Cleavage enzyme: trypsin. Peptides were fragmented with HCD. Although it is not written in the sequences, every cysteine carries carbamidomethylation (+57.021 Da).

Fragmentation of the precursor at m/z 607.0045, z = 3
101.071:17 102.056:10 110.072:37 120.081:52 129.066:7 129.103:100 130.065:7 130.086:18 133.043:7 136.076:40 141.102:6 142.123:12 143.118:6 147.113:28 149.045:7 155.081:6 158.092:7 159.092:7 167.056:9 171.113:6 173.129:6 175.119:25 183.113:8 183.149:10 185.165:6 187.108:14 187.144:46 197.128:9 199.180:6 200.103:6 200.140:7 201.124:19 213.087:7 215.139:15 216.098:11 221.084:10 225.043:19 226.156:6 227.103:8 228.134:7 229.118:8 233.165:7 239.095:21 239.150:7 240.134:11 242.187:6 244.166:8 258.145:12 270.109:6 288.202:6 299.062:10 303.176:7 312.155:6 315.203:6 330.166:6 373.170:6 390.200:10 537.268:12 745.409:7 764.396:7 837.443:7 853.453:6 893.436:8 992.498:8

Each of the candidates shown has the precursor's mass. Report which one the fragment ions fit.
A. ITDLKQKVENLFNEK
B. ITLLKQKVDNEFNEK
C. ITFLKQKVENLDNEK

(A)

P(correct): 0.99
Peak labels: y1-H2O (129.103), immonium F (120.081), a2 (187.144), y1 (147.113), y1-NH3 (130.086), immonium Q (101.071), b2 (215.139), y4 (537.268), y2-H2O (258.145), immonium E (102.056), y3 (390.200), b2-H2O (197.128), y7 (893.436), y8 (992.498), y6 (764.396), b3-H2O (312.155), y3-NH3 (373.170), b3 (330.166), y14^2 (853.453)